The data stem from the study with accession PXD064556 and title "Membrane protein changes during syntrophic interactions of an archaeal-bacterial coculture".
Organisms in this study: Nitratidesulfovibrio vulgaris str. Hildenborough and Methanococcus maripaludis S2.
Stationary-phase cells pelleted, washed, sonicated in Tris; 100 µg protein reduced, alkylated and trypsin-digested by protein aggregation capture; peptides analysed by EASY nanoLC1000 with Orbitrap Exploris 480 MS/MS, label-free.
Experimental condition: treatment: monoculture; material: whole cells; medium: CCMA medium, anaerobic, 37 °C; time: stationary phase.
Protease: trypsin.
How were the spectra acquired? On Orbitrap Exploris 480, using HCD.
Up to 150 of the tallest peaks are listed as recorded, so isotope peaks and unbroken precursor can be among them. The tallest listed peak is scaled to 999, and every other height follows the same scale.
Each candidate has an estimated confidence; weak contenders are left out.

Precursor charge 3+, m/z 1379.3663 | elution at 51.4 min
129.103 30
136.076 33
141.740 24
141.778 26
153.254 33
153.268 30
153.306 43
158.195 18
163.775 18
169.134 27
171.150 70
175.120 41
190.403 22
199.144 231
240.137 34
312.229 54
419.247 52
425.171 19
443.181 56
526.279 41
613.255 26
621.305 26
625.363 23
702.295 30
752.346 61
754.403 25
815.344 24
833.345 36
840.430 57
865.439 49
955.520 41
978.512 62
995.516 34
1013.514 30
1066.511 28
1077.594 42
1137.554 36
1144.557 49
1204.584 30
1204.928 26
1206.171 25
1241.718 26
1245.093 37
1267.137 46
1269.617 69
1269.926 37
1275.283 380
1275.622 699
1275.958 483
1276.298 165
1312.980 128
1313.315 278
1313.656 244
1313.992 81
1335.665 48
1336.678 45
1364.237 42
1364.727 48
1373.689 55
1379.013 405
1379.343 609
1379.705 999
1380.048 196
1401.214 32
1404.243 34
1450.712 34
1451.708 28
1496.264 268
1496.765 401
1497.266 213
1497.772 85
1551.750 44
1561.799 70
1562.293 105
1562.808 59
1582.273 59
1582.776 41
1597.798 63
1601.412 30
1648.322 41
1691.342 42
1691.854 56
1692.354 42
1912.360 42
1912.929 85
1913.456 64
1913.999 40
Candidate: VVLPDTESTAMPSFKGPLEVEVEKTDEEVLLMSDLMR selected as M+1
Certainty: probable
Mods: none
Chemical formula: C180H296N42O62S3
Calculated monoisotopic mass: 4134.0462 Da
Precursor neutral mass: 4135.077 Da (M+1 peak)
Ions assigned:
* 171.15 = a2
* 175.12 = y1
* 199.14 = b2
* 312.23 = b3
* 419.25 = y3
* 443.18 = int. PDTE
* 621.31 = y5
* 625.36 = b6
* 752.35 = y6
* 754.40 = b7
* 840.43 = y14²⁺
* 865.44 = y7
* 978.51 = y8
* 995.52 = b10-H2O
* 1013.51 = b10
* 1077.59 = y9
* 1144.56 = b11
* 1275.28 = y34³⁺
* 1275.62 = y34³⁺ 13C
* 1275.96 = y34³⁺ 13C2
* 1276.30 = y34³⁺ 13C3
* 1312.98 = y35³⁺
* 1313.32 = y35³⁺ 13C
* 1313.66 = y35³⁺ 13C2
* 1313.99 = y35³⁺ 13C3
* 1335.67 = y11
* 1336.68 = y11 13C
* 1404.24 = y24²⁺
* 1450.71 = y12
* 1451.71 = y12 13C
* 1496.26 = y26²⁺
* 1496.77 = y26²⁺ 13C
* 1497.27 = y26²⁺ 13C2
* 1497.77 = y26²⁺ 13C3
* 1551.75 = y13
* 1561.80 = y27²⁺
* 1562.29 = y27²⁺ 13C
* 1562.81 = y27²⁺ 13C2
* 1691.34 = y30²⁺
* 1691.85 = y30²⁺ 13C
* 1692.35 = y30²⁺ 13C2